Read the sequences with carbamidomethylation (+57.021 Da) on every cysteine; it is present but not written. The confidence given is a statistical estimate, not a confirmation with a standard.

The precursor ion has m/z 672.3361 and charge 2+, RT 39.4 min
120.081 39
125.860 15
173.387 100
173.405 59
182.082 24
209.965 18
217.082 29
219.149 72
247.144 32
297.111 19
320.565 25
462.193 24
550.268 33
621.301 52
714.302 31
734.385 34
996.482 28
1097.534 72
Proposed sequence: FVTDFIAAW[Dioxidation]NK (fairly high)
Mass error: +1.4 ppm; Bond coverage: 5 of 10; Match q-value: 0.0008; Protein's organism: Ferrimicrobium acidiphilum
Explained peaks: imm F 120.08; int TD 217.08; a2 219.15; b2 247.14; y3-NH3 462.19; y4 550.27; y5 621.30; y6 734.39; y8 996.48; y9 1097.53

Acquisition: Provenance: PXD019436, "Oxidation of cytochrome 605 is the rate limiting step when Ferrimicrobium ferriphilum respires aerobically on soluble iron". The biological source of the sample is Ferrimicrobium acidiphilum DSM 19497. Sample details: run type: fraction series; strain: DSM 19497; material: cells; fraction: basic reverse phase fraction 07. Proteolysis: trypsin. Fragmentation was carried out by HCD, with Orbitrap Fusion as the instrument.